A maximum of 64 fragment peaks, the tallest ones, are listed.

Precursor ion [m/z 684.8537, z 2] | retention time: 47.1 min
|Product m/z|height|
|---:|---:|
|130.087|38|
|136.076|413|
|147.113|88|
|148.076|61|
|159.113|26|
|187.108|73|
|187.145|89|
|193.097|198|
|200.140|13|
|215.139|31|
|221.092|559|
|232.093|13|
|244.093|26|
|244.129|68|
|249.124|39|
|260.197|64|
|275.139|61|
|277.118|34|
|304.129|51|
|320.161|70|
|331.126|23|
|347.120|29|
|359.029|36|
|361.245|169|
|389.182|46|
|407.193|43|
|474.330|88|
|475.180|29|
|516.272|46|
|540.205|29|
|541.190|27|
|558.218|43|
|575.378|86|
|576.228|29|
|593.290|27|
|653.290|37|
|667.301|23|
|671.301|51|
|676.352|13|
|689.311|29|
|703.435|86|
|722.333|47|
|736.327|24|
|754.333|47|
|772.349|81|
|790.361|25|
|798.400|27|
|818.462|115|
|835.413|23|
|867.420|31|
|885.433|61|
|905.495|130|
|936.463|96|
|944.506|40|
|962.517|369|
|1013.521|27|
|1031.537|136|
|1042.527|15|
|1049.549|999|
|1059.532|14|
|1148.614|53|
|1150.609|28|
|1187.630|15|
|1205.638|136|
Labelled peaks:
y1-NH3 130.087
Y immonium 136.076
y1 147.113
VS-CO internal 159.113
VS internal 187.108
TL-CO internal 187.145
a2 193.097
TL internal 215.139
b2 221.092
SGS internal 232.093
DQ internal 244.093
GVS internal 244.129
y2 260.197
b3 320.161
SDQ internal 331.126
SGSD internal 347.120
y3 361.245
b4-H2O 389.182
b4 407.193
y4 474.330
y10-H2O^2 516.272
y5 575.378
y6 703.435
y7 818.462
y8 905.495
y9-H2O 944.506
y9 962.517
y10-H2O 1031.537
y10 1049.549
y11 1148.614
y12-H2O 1187.630
y12 1205.638
Peptide call: YGVSGSDQTLTIK
How sure: secure, 99%
Modifications: none | Calculated mass: 1367.6933 Da | Precursor mass error: -0.3 ppm | Share of listed intensity explained: 79% | Bonds covered: 12 of 12 | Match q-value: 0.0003 | From protein: Titin (Ttn, A2ASS6) | Location: 34874-34886 | Species: Mus musculus | Residues the ladder does not order: none

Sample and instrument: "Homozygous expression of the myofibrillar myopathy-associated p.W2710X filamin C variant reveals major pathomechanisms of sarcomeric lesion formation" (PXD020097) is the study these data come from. Biological source: Mus musculus. The proteins were cleaved with trypsin. Acquisition instrument: Q Exactive.